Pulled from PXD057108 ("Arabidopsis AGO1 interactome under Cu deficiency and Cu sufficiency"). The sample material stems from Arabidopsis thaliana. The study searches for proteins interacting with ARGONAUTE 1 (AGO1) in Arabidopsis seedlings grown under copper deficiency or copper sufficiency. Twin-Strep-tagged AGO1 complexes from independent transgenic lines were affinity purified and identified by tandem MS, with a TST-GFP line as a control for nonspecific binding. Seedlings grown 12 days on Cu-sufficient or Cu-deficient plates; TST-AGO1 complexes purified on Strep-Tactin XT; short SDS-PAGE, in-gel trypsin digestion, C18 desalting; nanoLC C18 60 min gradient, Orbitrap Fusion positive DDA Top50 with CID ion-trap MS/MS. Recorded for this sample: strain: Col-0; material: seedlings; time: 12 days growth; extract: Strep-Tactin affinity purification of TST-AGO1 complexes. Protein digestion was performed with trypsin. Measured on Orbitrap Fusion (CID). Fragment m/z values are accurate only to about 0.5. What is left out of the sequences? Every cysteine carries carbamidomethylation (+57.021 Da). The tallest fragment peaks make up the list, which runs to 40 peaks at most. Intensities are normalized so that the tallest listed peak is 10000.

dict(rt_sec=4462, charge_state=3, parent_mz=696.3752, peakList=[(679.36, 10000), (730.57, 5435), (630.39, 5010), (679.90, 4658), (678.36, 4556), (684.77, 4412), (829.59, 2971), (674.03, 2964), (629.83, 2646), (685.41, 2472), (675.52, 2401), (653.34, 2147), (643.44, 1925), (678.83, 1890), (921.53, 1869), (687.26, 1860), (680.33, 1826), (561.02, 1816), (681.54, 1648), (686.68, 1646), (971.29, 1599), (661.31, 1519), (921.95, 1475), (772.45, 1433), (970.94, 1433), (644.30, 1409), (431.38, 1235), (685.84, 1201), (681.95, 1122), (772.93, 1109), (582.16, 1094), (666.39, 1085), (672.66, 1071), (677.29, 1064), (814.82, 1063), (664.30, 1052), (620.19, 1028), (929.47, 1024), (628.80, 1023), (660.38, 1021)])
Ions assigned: [(679.36, "b12^2"), (730.57, "y7"), (829.59, "y8"), (629.83, "b11^2"), (921.53, "b17^2"), (971.29, "b18^2"), (772.45, "b14^2"), (431.38, "y4"), (814.82, "y15^2")]
Proposed peptide: CVSLSEEIVQIVGELNAVK
Reliability: about even, 60%
Other candidates: none found
Precursor neutral mass: 2086.104 Da